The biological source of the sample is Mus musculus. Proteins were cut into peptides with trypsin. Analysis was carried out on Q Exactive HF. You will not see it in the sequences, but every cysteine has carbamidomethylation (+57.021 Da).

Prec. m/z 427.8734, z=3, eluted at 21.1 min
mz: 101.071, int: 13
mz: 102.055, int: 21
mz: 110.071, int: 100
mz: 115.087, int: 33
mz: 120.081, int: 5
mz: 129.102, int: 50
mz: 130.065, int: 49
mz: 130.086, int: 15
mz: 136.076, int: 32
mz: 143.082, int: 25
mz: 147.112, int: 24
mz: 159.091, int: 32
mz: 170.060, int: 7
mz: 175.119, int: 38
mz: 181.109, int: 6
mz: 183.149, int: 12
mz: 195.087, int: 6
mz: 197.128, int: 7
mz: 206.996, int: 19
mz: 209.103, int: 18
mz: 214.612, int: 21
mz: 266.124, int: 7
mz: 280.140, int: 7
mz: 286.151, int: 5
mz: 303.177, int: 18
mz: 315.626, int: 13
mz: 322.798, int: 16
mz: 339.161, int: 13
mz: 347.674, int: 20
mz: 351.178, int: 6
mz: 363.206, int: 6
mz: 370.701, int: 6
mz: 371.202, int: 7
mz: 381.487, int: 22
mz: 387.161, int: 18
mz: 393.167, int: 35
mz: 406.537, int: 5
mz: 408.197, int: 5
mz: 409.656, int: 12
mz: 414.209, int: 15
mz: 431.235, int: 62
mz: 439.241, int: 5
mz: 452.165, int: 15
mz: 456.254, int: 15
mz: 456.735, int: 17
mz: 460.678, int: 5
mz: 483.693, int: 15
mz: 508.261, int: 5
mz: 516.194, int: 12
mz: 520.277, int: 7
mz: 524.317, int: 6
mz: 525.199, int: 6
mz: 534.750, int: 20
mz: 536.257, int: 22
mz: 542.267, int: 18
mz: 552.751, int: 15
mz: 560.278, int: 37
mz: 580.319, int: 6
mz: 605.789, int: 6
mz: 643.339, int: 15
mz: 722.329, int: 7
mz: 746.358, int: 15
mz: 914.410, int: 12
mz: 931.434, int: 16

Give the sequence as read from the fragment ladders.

The neutral mass is 1280.598 Da for the 3+ precursor at m/z 427.8734.

The y ions, taken from the C-terminus, build up from water plus a proton (19.018):
y1 175.119: +156.101 = R
y2 303.177: +128.058 = Q
y3 431.235: +128.058 = Q
y4 560.278: +129.043 = E
y5 746.358: +186.080 = W
y7 931.434: +185.076 = a gap that fits A + N, or G + Q (order open)
Beyond the last y ion, up to the whole peptide (MH+): 350.17 = residues not identified by this step

b series, reading in from the N-terminus, initial value a proton (1.007):
b2 143.082: +142.075 = tentatively A + A
b4 351.178: +208.096 = a gap that fits A + H (order open)
b5 408.197: +57.019 = G
b6 536.257: +128.060 = Q
b7 722.329: +186.072 = W

These steps get as far as <gap 142.075><gap 208.096>GQWEQQR, leaving the gaps open.

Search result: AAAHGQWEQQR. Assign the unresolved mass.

142.075 = AA (calculated 142.074)
208.096 = AH (calculated 208.096)
The whole peptide comes to 1280.601 Da, against 1280.598 measured.

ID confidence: firm, 99%
Ions assigned: imm(Q) at 101.07 | imm(E) at 102.06 | imm(H) at 110.07 | a2 at 115.09 | b2 at 143.08 | imm(W) at 159.09 | y1 at 175.12 | int AH-CO at 181.11 | int HG at 195.09 | int AH at 209.10 | int AHG at 266.12 | int AAH at 280.14 | y2-NH3 at 286.15 | y2 at 303.18 | b4 at 351.18 | b5 at 408.20 | y3-NH3 at 414.21 | y3 at 431.24 | a6 at 508.26 | y8++ at 534.75 | b6 at 536.26 | y4-H2O at 542.27 | y4 at 560.28 | y10++ at 605.79 | b7 at 722.33 | y5 at 746.36 | y7-NH3 at 914.41 | y7 at 931.43